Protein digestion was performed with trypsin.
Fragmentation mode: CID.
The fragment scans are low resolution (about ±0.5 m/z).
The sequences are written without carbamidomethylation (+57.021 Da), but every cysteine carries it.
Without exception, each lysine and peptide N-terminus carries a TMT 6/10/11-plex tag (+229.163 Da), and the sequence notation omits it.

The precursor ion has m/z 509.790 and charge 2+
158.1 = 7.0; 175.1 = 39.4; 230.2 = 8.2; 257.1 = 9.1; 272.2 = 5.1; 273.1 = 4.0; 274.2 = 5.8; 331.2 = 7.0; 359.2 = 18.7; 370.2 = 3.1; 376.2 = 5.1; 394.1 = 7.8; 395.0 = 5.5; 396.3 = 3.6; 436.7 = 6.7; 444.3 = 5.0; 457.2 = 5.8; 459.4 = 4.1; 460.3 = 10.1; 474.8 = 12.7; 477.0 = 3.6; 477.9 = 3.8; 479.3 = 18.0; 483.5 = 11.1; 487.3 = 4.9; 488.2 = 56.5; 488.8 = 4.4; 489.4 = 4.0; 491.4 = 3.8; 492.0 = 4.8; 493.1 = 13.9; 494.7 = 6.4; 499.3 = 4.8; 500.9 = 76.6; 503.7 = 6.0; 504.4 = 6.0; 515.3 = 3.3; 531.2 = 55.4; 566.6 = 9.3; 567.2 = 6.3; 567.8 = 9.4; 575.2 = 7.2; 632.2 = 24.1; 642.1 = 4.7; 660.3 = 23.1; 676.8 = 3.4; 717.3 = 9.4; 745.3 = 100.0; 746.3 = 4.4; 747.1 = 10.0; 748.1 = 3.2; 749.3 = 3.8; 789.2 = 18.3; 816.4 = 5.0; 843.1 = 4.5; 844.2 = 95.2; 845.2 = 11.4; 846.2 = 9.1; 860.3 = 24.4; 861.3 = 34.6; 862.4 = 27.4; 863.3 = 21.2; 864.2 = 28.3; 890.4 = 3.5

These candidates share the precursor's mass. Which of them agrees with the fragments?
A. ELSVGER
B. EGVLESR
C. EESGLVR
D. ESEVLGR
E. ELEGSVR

C, sequence EESGLVR.

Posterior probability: 99%
Fragment annotation: 745.3 [b5], 844.2 [b6], 500.9 [parent-H2O++], 488.2 [b2], 531.2 [y5], 175.1 [y1], 632.2 [b4], 660.3 [y6], 359.2 [b1], 845.2 [b6 M+1], 460.3 [a2], 717.3 [a5], 257.1 [y2-NH3 or y5-H2O++], 575.2 [b3], 158.1 [y1-NH3], 331.2 [a1], 274.2 [y2], 444.3 [y4], 816.4 [a6], 746.3 [b5 M+1], 370.2 [y3-NH3]